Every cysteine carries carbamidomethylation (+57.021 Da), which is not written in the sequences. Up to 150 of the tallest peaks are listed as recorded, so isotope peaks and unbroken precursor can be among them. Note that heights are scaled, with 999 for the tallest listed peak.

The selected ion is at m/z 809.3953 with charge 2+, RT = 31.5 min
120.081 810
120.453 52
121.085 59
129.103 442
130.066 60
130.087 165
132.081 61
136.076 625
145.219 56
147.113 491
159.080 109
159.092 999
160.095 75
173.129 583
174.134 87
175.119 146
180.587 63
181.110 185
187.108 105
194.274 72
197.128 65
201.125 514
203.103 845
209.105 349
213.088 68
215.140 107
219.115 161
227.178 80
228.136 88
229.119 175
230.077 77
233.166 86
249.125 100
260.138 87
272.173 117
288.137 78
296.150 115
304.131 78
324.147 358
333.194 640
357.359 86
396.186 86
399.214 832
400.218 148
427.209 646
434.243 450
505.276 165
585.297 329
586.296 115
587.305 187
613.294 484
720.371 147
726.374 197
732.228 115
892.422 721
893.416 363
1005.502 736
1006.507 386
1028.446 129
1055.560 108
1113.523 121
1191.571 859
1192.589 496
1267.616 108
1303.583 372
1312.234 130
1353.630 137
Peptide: FAAHWLGDNTATWK (99%)
Error: +1.5 ppm; Bonds covered: 9 of 13; From protein: Sucrase-isomaltase, intestinal (Mgam, A0A571BF69); Position in protein: 595-608; Measured neutral mass: 1616.776 Da; Order not fixed by the main ion series: F1-A2, A3-H4, G7-D8, N9-T10
Peak assignments:
| m/z | ion |
|---|---|
| 120.08 | imm(F) |
| 121.09 | imm(F) 13C |
| 129.10 | y1-H2O |
| 130.09 | y1-NH3 |
| 147.11 | y1 |
| 159.09 | imm(W) |
| 160.10 | imm(W) 13C |
| 181.11 | int. AH-CO |
| 209.11 | int. AH |
| 219.12 | b2 |
| 230.08 | int. DN |
| 260.14 | int. TW-CO |
| 288.14 | int. TW |
| 296.15 | int. HW-CO |
| 324.15 | int. HW |
| 333.19 | y2 |
| 399.21 | a4 |
| 400.22 | a4 13C |
| 427.21 | b4 |
| 434.24 | y3 |
| 505.28 | y4 |
| 585.30 | a5 |
| 586.30 | a5 13C |
| 613.29 | b5 |
| 720.37 | y6 |
| 726.37 | b6 |
| 892.42 | y8 |
| 1005.50 | y9 |
| 1006.51 | y9 13C |
| 1113.52 | b10 |
| 1191.57 | y10 |

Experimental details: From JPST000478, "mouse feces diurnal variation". The sample was sourced from Mus musculus. Experimental condition: material: feces. The proteins were cleaved with trypsin. Instrument: Q Exactive.